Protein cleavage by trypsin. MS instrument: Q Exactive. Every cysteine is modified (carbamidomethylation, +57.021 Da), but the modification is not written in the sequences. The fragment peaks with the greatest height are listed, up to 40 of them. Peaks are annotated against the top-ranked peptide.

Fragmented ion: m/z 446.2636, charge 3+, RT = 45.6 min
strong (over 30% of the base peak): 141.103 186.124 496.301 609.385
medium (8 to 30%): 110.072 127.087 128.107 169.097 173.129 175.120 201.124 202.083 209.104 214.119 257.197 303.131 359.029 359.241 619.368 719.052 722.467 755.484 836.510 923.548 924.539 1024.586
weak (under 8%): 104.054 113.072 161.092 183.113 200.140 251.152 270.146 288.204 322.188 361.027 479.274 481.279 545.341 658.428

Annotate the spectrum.
110.072 immonium H, 173.129 internal VT-CO, 175.120 y1, 183.113 internal VT-H2O, 186.124 a2, 201.124 internal VT, 202.083 internal SN, 209.104 internal HA, 214.119 b2, 251.152 internal IH, 288.204 y2, 303.131 internal TSN, 322.188 internal IHA, 359.241 y3, 479.274 y4-NH3, 496.301 y4, 609.385 y5, 722.467 y6, 836.510 y7, 923.548 y8, 1024.586 y9

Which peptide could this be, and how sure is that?
- NVVTSNIIHALR | 99%

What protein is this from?
Flagellar assembly protein FliH (HMPREF9195_02250, A0AA87TE16, Treponema medium), residues 207 to 218.

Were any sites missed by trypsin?
None were missed.

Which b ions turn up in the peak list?
b2.